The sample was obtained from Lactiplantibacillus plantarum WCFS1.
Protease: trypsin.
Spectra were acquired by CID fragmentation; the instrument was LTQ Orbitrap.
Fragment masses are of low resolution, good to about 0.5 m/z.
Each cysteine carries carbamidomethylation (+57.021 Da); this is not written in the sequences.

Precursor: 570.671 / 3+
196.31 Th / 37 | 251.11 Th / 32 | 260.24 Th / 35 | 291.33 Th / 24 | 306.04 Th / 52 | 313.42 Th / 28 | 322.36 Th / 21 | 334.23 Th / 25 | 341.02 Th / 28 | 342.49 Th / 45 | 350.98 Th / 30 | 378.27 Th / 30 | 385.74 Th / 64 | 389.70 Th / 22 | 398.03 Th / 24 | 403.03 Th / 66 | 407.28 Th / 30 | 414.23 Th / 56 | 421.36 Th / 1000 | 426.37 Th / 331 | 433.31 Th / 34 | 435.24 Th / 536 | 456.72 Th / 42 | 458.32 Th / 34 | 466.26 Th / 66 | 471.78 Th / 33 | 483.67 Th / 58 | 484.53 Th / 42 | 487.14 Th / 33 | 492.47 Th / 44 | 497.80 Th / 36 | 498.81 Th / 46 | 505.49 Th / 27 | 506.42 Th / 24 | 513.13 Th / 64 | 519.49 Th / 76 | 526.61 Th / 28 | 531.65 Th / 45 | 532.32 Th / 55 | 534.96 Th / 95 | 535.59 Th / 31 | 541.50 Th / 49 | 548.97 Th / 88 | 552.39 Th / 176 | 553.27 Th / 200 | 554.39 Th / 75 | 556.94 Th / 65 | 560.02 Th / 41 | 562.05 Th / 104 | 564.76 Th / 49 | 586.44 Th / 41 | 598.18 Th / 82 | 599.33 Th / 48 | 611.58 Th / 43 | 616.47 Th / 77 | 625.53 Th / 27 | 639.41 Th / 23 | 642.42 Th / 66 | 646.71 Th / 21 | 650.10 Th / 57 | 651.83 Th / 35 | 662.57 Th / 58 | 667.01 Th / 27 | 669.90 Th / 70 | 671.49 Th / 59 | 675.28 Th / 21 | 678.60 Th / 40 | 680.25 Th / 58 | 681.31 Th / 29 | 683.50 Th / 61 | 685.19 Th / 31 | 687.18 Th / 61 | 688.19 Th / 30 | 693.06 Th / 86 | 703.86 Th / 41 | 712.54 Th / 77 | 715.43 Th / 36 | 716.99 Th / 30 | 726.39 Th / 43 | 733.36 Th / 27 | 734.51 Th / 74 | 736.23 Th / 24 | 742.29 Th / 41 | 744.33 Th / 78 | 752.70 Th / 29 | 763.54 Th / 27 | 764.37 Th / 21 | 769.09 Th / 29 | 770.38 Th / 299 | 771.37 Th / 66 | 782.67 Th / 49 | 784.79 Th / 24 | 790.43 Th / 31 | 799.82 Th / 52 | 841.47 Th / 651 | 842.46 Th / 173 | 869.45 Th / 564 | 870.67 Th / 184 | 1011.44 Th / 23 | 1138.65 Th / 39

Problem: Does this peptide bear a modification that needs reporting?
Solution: Nope.

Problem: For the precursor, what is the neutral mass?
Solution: 1708.991 Da = 3 × (m/z − 1.00728).

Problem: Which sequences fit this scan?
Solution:
1. VGRQVTEVPGIINSLK: secure

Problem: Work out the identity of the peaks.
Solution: 260.24 y2+; 421.36 y8++; 426.37 b8-H2O++; 435.24 b8++; 534.96 y10++; 770.38 b7+; 771.37 b7+ iso1; 841.47 y8+; 842.46 y8+ iso1; 869.45 b8+

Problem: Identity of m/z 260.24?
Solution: The ion y2+ gives the peak at m/z 260.24; it corresponds to the last 2 residues (LK), charge 1+.